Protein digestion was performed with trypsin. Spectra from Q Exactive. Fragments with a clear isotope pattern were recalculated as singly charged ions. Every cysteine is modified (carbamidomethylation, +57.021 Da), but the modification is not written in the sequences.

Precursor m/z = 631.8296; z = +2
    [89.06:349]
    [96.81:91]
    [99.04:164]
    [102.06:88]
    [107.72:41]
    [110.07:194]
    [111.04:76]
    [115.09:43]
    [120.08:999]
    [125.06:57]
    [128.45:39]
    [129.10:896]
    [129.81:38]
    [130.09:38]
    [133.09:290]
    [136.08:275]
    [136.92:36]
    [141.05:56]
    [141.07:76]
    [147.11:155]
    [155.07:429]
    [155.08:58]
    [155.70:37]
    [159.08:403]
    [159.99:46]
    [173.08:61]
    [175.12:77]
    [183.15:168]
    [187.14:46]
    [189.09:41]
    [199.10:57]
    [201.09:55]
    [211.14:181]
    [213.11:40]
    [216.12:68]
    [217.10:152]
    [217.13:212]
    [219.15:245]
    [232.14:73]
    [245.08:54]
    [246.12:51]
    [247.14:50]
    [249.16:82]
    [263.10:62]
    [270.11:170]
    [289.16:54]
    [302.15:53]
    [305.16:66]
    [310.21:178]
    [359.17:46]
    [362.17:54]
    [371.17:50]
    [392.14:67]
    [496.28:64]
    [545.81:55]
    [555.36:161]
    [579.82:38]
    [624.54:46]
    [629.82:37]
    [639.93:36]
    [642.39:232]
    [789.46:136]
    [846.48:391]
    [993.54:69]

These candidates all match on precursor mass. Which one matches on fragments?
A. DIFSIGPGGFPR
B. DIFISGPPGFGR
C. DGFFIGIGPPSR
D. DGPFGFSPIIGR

D, that is, DGPFGFSPIIGR. Totals of matched b and y ions: 1 for A, 2 for B, 2 for C and 9 for D.

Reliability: high, 99%
Assigned peaks: 175.12 [y1], 232.14 [y2], 555.36 [y5], 642.39 [y6], 789.46 [y7], 846.48 [y8], 993.54 [y9], 545.81 [y10 2+], 270.11 [b3], 302.15 [internal GPF], 359.17 [internal GPFG], 120.08 [imm F]